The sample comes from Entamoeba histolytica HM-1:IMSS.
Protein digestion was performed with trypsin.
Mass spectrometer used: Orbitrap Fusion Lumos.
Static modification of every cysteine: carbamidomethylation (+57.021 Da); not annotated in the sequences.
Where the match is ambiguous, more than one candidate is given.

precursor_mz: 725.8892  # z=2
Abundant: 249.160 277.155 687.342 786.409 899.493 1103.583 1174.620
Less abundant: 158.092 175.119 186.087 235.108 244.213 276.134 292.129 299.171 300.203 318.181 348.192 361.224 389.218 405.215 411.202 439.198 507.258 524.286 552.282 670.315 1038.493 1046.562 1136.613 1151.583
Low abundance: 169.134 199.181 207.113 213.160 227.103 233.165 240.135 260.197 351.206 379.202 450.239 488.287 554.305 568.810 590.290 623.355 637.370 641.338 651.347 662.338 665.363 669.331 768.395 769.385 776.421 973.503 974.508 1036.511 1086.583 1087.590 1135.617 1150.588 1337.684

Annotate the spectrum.
687.342 (y6), 1174.620 (y11), 786.409 (y7), 249.160 (a2), 899.493 (y8), 1103.583 (y10), 277.155 (b2), 175.119 (y1), 1046.562 (y9), 524.286 (a5), 389.218 (AGFI internal), 552.282 (b5), 276.134 (AGF internal), 439.198 (YAGF internal), 158.092 (y1-NH3), 670.315 (y6-NH3), 292.129 (YAG internal), 318.181 (GFI internal), 235.108 (YA internal), 348.192 (b3), 405.215 (b4), 669.331 (y6-H2O), 768.395 (y7-H2O), 1337.684 (y12), 590.290 (y5), 769.385 (y7-NH3), 637.370 (a6), 665.363 (b6), 207.113 (YA-CO internal), 213.160 (IV internal)

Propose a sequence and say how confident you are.
IYAGFIVPSVNDR
Assignment confidence: confident
Could also be: -